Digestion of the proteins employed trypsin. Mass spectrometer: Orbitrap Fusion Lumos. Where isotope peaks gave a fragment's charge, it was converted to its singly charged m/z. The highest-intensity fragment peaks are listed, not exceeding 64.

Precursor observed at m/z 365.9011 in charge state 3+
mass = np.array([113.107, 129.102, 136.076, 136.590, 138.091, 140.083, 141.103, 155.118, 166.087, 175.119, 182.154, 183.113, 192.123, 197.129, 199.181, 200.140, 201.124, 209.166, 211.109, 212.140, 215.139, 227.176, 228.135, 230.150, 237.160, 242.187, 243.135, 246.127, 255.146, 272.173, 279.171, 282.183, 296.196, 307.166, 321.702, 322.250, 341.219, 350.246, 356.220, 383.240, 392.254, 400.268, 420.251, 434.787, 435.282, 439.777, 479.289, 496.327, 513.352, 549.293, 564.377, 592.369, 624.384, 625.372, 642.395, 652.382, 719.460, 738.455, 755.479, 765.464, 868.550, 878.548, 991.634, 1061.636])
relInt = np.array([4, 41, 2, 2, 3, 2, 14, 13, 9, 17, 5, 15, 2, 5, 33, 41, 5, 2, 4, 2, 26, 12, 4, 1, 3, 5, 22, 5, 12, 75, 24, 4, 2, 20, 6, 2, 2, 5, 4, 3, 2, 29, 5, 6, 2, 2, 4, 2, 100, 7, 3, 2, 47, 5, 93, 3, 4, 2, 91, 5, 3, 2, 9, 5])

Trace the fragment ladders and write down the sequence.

The 3+ precursor at m/z 365.9011 corresponds to a neutral mass of 1094.681 Da.

For the y series, read from the C-terminus and start from water plus a proton (19.018):
y1 175.119: +156.101 = R
y2 272.173: +97.054 = P
y3 400.268: +128.095 = K
y4 513.352: +113.084 = L/I
y5 642.395: +129.043 = E
y6 755.479: +113.084 = L/I
From the end of the y ladder to the whole peptide (MH+): 340.21 = unidentified residues

From a start of one proton (1.007), the b ions read from the N-terminal end:
b2 228.135: +227.128 = a gap, perhaps A + R, or L/I + N, or Q + V
b3 341.219: +113.084 = L/I

Combined: (227.128 Da)LLELKPR. These steps give only the mass of each gap. Each L may be isoleucine.

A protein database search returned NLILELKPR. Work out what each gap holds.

227.128 Da is NL, whose residues add up to 227.127.
The peptide's calculated mass is 1094.681 Da.

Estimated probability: 99%
Peak labels:
ion	m/z
y2++	136.590
y1	175.119
y3-NH3++	192.123
LI-CO internal	199.181
a2	200.140
b2-NH3	211.109
LE-CO internal	215.139
LI internal	227.176
b2	228.135
LK internal	242.187
LE internal	243.135
y2-NH3	255.146
y2	272.173
y5++	321.702
b3	341.219
ILE internal	356.220
y3-NH3	383.240
y3	400.268
y7++	434.787
y4-NH3	496.327
y4	513.352
y5-H2O	624.384
y5-NH3	625.372
y5	642.395
y6-NH3	738.455
y6	755.479